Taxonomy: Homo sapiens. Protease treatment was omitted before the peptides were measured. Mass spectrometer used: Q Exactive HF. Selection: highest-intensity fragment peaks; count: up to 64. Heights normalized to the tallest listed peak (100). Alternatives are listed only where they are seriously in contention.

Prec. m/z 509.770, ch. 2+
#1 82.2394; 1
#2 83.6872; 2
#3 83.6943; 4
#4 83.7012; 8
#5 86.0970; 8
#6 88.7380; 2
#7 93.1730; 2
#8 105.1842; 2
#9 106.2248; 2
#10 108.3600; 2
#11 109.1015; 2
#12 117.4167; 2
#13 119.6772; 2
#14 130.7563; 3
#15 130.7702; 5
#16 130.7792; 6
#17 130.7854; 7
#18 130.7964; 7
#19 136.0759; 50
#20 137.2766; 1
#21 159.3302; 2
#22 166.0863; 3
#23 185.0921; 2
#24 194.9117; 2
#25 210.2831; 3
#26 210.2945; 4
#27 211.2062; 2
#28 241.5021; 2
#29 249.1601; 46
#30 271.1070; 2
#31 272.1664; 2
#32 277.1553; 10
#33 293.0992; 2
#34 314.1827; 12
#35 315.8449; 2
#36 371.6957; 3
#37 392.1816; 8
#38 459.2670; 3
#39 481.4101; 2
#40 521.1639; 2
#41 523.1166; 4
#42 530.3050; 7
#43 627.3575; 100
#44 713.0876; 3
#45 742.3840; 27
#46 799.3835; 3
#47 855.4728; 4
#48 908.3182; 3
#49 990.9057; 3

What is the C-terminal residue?
V, valine.

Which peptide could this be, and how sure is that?
  YLDPAQRGV (high)

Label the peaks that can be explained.
m/z 627.36: y6
m/z 136.08: imm(Y)
m/z 249.16: a2
m/z 742.38: y7
m/z 314.18: y6 2+
m/z 277.16: b2
m/z 392.18: b3
m/z 86.10: imm(L/I)
m/z 530.31: y5
m/z 855.47: y8
m/z 459.27: y4
m/z 371.70: y7 2+

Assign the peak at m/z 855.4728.
At m/z 855.4728 the ion is y8, which denotes the last 8 residues (LDPAQRGV), charge 1+.

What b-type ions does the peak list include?
b2 and b3.